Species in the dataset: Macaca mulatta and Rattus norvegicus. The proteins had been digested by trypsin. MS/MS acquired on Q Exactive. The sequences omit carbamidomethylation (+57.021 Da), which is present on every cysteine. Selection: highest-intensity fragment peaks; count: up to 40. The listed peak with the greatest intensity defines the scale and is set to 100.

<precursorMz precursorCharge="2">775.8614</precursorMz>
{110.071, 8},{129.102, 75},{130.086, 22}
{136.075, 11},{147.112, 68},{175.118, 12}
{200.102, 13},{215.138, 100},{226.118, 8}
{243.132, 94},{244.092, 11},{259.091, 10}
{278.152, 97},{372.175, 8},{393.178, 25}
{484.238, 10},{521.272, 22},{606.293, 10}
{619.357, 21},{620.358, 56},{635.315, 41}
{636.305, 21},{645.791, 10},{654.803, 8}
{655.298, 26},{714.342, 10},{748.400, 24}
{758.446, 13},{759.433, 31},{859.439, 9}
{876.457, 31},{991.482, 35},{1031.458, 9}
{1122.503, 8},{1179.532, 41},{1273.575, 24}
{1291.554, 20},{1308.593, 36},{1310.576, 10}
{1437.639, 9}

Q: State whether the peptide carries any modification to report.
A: The answer is no.

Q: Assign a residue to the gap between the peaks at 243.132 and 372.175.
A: The residue mass of glutamate (E) is 129.043, which matches the gap of 129.043.

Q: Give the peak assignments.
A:
215.138 → a2+
278.152 → y2+
243.132 → b2+
129.102 → y1-H2O+
147.112 → y1+
1179.532 → y10+
635.315 → y5+
1308.593 → y11+
991.482 → y8+
876.457 → y7+
393.178 → y3+
1273.575 → b11+
748.400 → y6+
130.086 → y1-NH3+
521.272 → y4+
1291.554 → y11-NH3+
244.092 → DQ internal
259.091 → EE internal
645.791 → y11-H2O++
1437.639 → y12+
859.439 → y7-NH3+
654.803 → y11++
372.175 → b3+

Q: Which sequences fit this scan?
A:
  IEEGMDQINKDMK (99%)